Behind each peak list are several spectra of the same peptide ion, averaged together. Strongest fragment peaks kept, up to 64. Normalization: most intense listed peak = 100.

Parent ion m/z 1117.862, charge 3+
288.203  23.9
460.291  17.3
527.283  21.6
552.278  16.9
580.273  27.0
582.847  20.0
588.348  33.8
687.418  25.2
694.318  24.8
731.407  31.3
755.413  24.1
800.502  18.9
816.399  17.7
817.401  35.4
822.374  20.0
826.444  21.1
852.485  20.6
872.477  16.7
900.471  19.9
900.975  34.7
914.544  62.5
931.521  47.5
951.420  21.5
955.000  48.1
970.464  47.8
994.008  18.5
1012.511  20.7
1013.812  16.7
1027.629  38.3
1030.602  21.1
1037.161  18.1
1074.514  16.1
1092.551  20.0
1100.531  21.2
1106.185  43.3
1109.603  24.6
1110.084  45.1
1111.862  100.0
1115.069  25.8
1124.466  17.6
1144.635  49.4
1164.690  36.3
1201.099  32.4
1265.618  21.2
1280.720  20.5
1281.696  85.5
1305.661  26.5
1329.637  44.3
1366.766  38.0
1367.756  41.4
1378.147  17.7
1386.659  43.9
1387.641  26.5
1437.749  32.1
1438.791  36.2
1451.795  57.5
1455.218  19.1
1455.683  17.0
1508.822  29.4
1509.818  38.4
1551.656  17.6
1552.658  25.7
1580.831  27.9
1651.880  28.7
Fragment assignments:
288.203	y_2
460.291	y_4
552.278	a_5
580.273	b_5
582.847	y_10++
588.348	y_5
687.418	y_6
694.318	b_6
800.502	y_7
822.374	b_8
900.975	y_16++
914.544	y_8
951.420	b_9
994.008	y_18++
1027.629	y_9
1037.161	y_29+++
1111.862	prec-H2O+++
1115.069	y_20++
1164.690	y_10
1201.099	y_22++
1265.618	y_23++
1329.637	y_25++
1366.766	y_12
1367.756	y_12 M+1
1378.147	y_26-NH3++
1386.659	y_26++
1508.822	y_14
1509.818	y_14 M+1
1551.656	b_15
1552.658	b_15 M+1
Sequences that fit:
* ELAEHNGAEGDLEADYQ[Deamidated]AASDHLNLVQTALR: 75%
* ELAEHNGAEGDLEADYQAASDHLN[Deamidated]LVQTALR: 20%
Positional isomers that this scan does not fully resolve.
Species: Escherichia coli

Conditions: The origin of the sample is Escherichia coli. Precursor fragmentation: HCD.